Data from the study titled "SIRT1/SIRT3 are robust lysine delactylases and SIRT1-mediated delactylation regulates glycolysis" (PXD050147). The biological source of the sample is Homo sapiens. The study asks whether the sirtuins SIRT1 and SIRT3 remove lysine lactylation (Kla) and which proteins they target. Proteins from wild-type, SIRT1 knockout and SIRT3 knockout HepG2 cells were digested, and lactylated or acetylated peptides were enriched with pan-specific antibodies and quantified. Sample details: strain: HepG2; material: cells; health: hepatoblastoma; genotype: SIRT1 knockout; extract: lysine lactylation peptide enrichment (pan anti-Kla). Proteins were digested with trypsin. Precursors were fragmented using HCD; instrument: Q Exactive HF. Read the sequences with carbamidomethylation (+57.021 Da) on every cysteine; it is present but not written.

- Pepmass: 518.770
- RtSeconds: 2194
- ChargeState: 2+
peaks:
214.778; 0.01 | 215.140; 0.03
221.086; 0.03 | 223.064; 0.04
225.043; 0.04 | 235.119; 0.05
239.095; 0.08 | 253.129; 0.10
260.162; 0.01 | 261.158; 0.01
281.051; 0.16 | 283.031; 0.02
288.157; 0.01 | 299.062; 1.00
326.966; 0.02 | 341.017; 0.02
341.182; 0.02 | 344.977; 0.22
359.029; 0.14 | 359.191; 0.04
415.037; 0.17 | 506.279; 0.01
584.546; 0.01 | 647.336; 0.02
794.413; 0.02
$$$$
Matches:
#1 ELFDK(lac)ANK 30%
#2 ELFDKANK(lac) 5%
#3 something else 65%
The doubt is over which residue is modified.
Peak annotations for the first candidate: 215.140 = a2, 261.158 = y2, 647.336 = y5, 794.413 = y6